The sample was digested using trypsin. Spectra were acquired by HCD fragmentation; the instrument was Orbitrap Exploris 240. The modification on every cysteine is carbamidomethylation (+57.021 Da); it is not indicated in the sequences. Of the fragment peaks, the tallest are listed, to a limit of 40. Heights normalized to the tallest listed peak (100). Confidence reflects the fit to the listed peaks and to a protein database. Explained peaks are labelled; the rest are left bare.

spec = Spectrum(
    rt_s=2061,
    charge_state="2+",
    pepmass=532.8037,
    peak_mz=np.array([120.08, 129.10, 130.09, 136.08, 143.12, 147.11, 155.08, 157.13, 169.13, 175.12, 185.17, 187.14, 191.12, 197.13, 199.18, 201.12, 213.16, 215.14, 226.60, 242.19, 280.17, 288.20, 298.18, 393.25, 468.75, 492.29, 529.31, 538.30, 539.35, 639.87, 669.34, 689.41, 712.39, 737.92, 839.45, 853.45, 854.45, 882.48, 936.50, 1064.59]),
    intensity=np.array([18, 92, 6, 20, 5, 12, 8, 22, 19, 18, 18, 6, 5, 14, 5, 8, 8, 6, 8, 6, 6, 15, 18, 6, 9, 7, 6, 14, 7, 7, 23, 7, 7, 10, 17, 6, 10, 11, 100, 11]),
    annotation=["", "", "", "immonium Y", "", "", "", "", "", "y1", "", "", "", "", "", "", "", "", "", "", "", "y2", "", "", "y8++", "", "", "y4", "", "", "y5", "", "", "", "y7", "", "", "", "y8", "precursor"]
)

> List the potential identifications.
1. KPGIMSYLR (99%)

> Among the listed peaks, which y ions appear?
y1, y2, y4, y5, y7 and y8.